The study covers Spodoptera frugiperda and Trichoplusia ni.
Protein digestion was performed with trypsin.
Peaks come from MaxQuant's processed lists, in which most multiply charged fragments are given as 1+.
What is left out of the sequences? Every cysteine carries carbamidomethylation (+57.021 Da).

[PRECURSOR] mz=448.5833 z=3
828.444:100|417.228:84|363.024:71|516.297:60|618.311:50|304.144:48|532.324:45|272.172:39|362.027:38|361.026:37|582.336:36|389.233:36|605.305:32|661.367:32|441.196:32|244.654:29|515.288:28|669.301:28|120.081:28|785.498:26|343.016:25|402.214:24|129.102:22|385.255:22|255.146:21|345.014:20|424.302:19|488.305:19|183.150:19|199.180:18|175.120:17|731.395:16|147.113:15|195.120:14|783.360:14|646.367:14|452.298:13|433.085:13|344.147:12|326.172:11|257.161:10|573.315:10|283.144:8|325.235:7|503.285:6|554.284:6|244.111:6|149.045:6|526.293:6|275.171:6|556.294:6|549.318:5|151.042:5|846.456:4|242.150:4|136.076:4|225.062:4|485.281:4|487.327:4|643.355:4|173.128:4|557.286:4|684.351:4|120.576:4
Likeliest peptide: RM(+15.99)LVPIDDIQK (high)
Chemical formula: C58H102N16O18S
Theoretical neutral mass: 1342.7279 Da
Error: +0.1 ppm
Cleavages seen: 8 of 10
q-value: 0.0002
Residues whose order the peaks leave open: R1-M2, D8-I9
Peaks accounted for: {"129.102": "y1-18", "147.113": "y1", "257.161": "y2-18", "275.171": "y2", "304.144": "b2", "326.172": "int(PID)", "344.147": "int(IDD)", "389.233": "a3", "417.228": "b3", "441.196": "int(PIDD)", "452.298": "b4-64", "488.305": "a4", "503.285": "y4", "516.297": "b4", "554.284": "int(PIDDI)", "618.311": "y5", "731.395": "y6", "828.444": "y7"}